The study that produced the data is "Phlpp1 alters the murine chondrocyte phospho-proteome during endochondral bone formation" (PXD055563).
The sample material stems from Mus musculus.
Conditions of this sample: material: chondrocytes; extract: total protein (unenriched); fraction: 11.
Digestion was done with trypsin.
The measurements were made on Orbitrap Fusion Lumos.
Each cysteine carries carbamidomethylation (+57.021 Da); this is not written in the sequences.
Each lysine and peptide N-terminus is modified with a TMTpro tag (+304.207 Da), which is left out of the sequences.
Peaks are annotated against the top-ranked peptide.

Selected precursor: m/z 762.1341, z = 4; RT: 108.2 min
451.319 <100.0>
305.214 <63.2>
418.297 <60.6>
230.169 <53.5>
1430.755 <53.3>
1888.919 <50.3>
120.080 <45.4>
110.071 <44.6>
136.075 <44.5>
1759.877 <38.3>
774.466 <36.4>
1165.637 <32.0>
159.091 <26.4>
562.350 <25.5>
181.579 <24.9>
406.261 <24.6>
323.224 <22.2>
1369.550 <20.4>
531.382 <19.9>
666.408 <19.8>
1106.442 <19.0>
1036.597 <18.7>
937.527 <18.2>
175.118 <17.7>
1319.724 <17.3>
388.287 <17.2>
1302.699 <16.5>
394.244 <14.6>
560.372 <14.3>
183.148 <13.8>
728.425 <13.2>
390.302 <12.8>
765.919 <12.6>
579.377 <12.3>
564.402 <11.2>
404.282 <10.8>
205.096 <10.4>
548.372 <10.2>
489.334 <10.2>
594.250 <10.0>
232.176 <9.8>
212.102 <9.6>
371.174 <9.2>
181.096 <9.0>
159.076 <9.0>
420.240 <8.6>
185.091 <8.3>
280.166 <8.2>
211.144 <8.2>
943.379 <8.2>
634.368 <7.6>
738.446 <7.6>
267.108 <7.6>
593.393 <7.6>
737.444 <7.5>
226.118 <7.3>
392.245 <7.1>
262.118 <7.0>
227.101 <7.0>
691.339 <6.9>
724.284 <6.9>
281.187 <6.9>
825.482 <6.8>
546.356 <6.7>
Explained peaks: 451.319 y1 +K, 579.377 y2 +Q, 666.408 y3 +S, 737.444 y4 +A, 418.297 b1 +I, 531.382 b2 +L, 774.466 b4 +QD, 937.527 b5 +Y, 1036.597 b6 +V, 1165.637 b7 +E, 1302.699 b8 +H, 1430.755 b9 +Q, 1759.877 b12 +VDD, 1888.919 b13 +E, 562.350 y2-NH3, 390.302 a1, 159.076 SA internal, 267.108 EH internal, 110.071 imm. H, 136.075 imm. Y, 305.214 cleaved tag
Best hit: ILQDYVEHQVDDEMMSAASQK - high, 99%
Theoretical neutral mass: 3044.5080 Da
Precursor error: -0.2 ppm
Matched intensity: 54%
Backbone bonds with an ion: 14 of 20
Species: Mus musculus
Observed mass: 3044.507 Da